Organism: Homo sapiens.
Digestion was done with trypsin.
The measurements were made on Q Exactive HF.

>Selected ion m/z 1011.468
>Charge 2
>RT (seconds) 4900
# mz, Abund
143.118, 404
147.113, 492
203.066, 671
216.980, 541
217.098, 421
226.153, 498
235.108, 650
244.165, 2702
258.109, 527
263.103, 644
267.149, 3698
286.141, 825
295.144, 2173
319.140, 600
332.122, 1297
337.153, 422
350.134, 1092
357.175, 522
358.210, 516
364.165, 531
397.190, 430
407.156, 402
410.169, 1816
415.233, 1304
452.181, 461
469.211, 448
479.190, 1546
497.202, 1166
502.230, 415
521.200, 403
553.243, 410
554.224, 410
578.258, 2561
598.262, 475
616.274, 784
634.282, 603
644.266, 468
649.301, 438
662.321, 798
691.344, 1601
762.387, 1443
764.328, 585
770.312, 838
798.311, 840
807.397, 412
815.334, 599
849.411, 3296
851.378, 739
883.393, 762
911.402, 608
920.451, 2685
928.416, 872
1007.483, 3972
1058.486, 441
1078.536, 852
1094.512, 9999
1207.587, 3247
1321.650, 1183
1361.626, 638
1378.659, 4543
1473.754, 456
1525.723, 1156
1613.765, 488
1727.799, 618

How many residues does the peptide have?
Its length is 19 residues.

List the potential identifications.
FFDSFGNLSSASAIM[Dioxidation]GNPK, probability 0.90

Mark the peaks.
147.113 -> y1 | 203.066 -> internal DS | 217.098 -> internal SF-H2O | 226.153 -> y2-H2O | 235.108 -> internal SF | 244.165 -> y2 | 263.103 -> internal FD | 267.149 -> a2 | 295.144 -> b2 | 319.140 -> internal FGN | 332.122 -> internal FDS-H2O | 350.134 -> internal FDS | 358.210 -> y3 | 407.156 -> internal DSFG | 410.169 -> b3 | 415.233 -> y4 | 479.190 -> b4-H2O | 497.202 -> b4 | 578.258 -> y5 | 616.274 -> a5 | 644.266 -> b5 | 691.344 -> y6 | 762.387 -> y7 | 798.311 -> b7-NH3 | 815.334 -> b7 | 849.411 -> y8 | 911.402 -> b8-NH3 | 920.451 -> y9 | 928.416 -> b8 | 1007.483 -> y10 | 1094.512 -> y11 | 1207.587 -> y12 | 1321.650 -> y13 | 1361.626 -> y14-NH3 | 1378.659 -> y14 | 1525.723 -> y15 | 1727.799 -> y17

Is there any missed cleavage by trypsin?
No, none.

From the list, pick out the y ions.
y1, y2, y3, y4, y5, y6, y7, y8, y9, y10, y11, y12, y13, y14, y15 and y17.